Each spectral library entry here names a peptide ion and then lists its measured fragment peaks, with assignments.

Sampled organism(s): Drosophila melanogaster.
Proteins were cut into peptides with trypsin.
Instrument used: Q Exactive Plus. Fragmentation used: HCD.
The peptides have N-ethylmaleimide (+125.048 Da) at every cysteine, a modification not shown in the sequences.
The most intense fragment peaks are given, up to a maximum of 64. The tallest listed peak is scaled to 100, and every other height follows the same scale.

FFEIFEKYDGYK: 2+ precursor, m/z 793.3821
120.081: 100 <Imm-F>; 267.149: 87 <a2>; 424.187: 64 <b3>; 295.144: 63 <b2>; 1049.492: 57 <y8>; 147.113: 37 <y1>; 129.103: 36 <y1-H2O>; 1291.621: 31 <y10>
605.330: 31; 1162.579: 27 <y9>; 216.044: 23; 367.198: 23 <y3>; 902.426: 22 <y7>; 136.076: 21 <Imm-Y>; 277.119: 20 <int. FE>; 719.848: 20 <y11²⁺>
130.087: 18 <y1-NH3>; 773.382: 17 <y6>; 646.316: 17 <y10²⁺>; 645.288: 14 <y5>; 263.070: 14; 581.793: 13 <y9²⁺>; 175.119: 13; 110.072: 12
514.172: 11; 215.139: 11 <int. EI-CO>; 637.309: 11 <y10-H2O²⁺>; 890.478: 11; 784.378: 10 <p-H2O²⁺>; 1053.542: 10; 249.124: 9 <int. FE-CO>; 704.400: 9
1138.555: 9; 188.049: 9; 360.156: 9; 243.134: 9 <int. EI>; 537.273: 8 <b4>; 390.203: 8 <int. FEI>; 783.875: 8; 288.203: 8
285.066: 7; 482.225: 7 <y4>; 627.278: 7 <y5-H2O>; 881.324: 7; 376.154: 7; 579.337: 7; 1219.566: 7 <b9>; 1154.596: 7
509.277: 7 <a4>; 200.103: 7; 817.406: 7; 525.252: 6 <y8²⁺>; 1067.516: 6; 715.403: 6; 677.235: 6; 249.160: 6
310.177: 6 <y2>; 816.407: 6; 980.394: 6; 695.246: 6; 182.045: 6; 532.182: 5; 911.435: 5; 1273.610: 5 <y10-H2O>
Reliability: 0.99

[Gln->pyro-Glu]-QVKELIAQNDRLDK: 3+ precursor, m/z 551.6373
120.081: 100; 129.102: 79 <y1-H2O>; 233.165: 44; 197.129: 39; 465.245: 34; 147.113: 31 <y1>; 261.158: 25; 771.383: 24
215.139: 22; 581.330: 22 <b5>; 593.332: 22 <y10²⁺>; 201.124: 19; 468.247: 19 <b4>; 130.086: 19 <y1-NH3>; 657.853: 18 <y11²⁺>; 436.738: 18
695.345: 18; 546.299: 18 <p-NH3³⁺+i>; 177.102: 17; 516.315: 15; 545.964: 15 <p-NH3³⁺>; 760.394: 15 <y6>; 665.362: 14; 536.792: 13 <y9²⁺>
136.076: 13; 480.250: 13 <y8²⁺>; 175.119: 13; 225.124: 13; 199.181: 12; 713.870: 12; 229.119: 12; 959.489: 12 <y8>
694.414: 12 <b6>; 790.447: 11; 173.092: 11; 195.088: 11; 647.264: 11; 607.312: 10; 578.330: 10; 617.298: 9
226.118: 9; 143.118: 9; 735.405: 9; 128.107: 9; 366.178: 9; 334.140: 8; 770.370: 8; 865.339: 8
294.156: 8; 333.713: 8; 173.129: 8; 765.451: 8 <b7>; 404.737: 8; 225.098: 8; 548.274: 8; 666.416: 7 <a6>
754.404: 7; 556.588: 7; 178.086: 7; 227.176: 7; 444.731: 7 <y7²⁺>; 888.456: 7 <y7>; 187.144: 7; 129.098: 7
Reliability: 0.99